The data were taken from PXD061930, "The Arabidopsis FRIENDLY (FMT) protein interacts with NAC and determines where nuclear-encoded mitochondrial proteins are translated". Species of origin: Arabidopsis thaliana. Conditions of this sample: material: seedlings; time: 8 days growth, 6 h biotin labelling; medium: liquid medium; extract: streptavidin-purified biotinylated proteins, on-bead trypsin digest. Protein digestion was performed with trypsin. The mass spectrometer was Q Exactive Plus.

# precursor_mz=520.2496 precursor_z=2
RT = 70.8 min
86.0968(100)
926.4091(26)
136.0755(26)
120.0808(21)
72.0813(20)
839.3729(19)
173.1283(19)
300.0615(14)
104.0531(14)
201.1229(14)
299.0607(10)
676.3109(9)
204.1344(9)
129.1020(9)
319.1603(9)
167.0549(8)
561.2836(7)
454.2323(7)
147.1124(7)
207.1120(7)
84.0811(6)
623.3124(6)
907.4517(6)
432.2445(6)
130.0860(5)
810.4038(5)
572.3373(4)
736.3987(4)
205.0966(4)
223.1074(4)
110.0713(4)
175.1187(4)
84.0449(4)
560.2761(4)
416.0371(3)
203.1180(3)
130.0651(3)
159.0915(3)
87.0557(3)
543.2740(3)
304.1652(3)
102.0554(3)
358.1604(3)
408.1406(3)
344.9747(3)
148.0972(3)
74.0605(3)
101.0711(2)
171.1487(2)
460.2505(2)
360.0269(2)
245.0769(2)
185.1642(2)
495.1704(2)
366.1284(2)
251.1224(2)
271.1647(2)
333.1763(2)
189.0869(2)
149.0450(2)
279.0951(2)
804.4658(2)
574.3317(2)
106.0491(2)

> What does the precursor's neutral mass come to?
Take the m/z, subtract 1.00728, multiply what remains by 2, and you get 1038.485 Da.

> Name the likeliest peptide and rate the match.
* ISYDELDGK | 99%

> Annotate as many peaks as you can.
84.04	imm. E-18
84.08	imm. K-17
86.10	imm. L/I
102.06	imm. E
129.10	y1-18
130.09	y1-17
136.08	imm. Y
147.11	y1
173.13	a2
201.12	b2
204.13	y2
245.08	internal DE
279.10	internal YD
319.16	y3
358.16	internal DEL
366.13	internal SYD
408.14	internal YDE
432.24	y4
495.17	internal SYDE
543.27	y5-18
561.28	y5
676.31	y6
839.37	y7
926.41	y8
Another precursor seems to contribute: FGVIYGGAQK (2+), giving b2 205.10, b3 304.17, y5 460.25, y6 623.31, y7 736.40